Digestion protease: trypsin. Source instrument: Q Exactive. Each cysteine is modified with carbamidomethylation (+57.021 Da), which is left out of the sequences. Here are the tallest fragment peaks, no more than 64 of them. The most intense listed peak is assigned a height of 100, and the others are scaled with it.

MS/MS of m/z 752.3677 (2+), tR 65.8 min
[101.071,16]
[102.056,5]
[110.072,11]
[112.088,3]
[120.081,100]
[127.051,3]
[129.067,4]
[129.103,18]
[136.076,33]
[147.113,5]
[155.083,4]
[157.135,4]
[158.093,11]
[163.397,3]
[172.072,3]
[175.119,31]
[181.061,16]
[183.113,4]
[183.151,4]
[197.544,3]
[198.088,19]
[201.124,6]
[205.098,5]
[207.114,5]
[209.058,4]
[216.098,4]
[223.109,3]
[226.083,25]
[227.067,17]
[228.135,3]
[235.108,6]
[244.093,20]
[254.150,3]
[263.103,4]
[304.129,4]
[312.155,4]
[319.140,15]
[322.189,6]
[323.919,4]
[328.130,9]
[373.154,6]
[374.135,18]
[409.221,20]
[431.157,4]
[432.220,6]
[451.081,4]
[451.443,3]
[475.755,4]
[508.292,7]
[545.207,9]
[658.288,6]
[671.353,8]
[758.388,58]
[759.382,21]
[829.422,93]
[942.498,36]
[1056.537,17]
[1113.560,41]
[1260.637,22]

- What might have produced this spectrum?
  QDFGNLASYVSFR
Probability: 99%

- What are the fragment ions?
  a1 = 101.071; R-NH3 immonium = 112.088; F immonium = 120.081; Y immonium = 136.076; y1-NH3 = 158.093; internal GN = 172.072; y1 = 175.119; internal FG = 205.098; internal SF-CO = 207.114; a2 = 216.098; b2-H2O = 226.083; b2-NH3 = 227.067; internal NL = 228.135; internal SF = 235.108; b2 = 244.093; internal DF = 263.103; internal FGN = 319.140; y2 = 322.189; b3-H2O = 373.154; b3-NH3 = 374.135; y3 = 409.221; b4-NH3 = 431.157; y4 = 508.292; b5-NH3 = 545.207; b6-NH3 = 658.288; y5 = 671.353; y6 = 758.388; y7 = 829.422; y8 = 942.498; y9 = 1056.537; y10 = 1113.560; y11 = 1260.637